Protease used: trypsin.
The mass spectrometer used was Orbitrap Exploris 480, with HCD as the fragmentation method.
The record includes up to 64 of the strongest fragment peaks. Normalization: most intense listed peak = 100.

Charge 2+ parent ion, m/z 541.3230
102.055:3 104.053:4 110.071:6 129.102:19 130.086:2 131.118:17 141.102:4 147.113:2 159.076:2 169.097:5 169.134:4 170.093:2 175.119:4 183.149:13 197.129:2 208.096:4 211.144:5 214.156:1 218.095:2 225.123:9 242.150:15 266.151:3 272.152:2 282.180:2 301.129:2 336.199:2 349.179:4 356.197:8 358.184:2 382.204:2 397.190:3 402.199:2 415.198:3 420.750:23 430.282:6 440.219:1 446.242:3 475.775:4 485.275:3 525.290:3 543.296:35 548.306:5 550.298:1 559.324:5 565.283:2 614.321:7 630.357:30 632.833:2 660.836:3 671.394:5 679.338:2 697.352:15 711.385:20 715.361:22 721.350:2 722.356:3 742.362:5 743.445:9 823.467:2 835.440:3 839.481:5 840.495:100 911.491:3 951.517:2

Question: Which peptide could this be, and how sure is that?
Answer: LQPIAEGVVR
Posterior probability: 99%
Not ruled out: none in contention

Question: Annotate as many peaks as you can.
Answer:
ion	m/z
imm(E)	102.055
y1	175.119
int(PI-CO)	183.149
int(PI)	211.144
a2	214.156
b2-NH3	225.123
b2	242.150
int(PIA)	282.180
y8++	420.750
y4	430.282
y9-H2O++	475.775
y5	559.324
y6	630.357
y7	743.445
y8-NH3	823.467
y8	840.495
Likely also present: KADGLETPVPAPPAMK [z=3] - y1 147.113, y4 446.242, b5 485.275, y5 543.296, y7 711.385, b7 715.361, b9 911.491